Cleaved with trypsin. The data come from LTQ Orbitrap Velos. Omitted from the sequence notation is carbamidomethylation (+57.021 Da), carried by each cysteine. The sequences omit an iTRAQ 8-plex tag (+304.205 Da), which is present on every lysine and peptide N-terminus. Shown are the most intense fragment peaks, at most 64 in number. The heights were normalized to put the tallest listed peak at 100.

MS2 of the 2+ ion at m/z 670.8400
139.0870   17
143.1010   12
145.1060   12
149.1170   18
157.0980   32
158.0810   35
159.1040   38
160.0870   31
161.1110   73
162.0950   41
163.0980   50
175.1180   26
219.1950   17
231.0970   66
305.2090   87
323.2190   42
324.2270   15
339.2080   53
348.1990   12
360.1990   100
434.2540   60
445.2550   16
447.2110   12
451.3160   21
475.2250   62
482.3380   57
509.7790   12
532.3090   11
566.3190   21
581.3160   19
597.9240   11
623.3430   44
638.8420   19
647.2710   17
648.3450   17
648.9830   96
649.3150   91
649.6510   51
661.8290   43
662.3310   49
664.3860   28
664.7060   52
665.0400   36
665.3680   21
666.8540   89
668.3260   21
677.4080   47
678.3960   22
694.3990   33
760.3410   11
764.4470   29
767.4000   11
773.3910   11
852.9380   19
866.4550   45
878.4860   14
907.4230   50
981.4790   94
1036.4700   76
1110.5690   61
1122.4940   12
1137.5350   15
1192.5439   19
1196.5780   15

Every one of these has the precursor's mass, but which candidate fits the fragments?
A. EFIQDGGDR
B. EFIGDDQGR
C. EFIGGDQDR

Choice B, EFIGDDQGR. Ion matches (b and y): 6 for A, 10 for B and 6 for C.

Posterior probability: 98%
Peaks accounted for:
m/z 175.1180: y1
m/z 305.2090: tag ion
m/z 360.1990: y3
m/z 434.2540: b1
m/z 475.2250: y4
m/z 581.3160: b2
m/z 647.2710: y6
m/z 661.8290: precursor-H2O^2
m/z 662.3310: precursor-NH3^2
m/z 694.3990: b3
m/z 866.4550: b5
m/z 907.4230: y8
m/z 981.4790: b6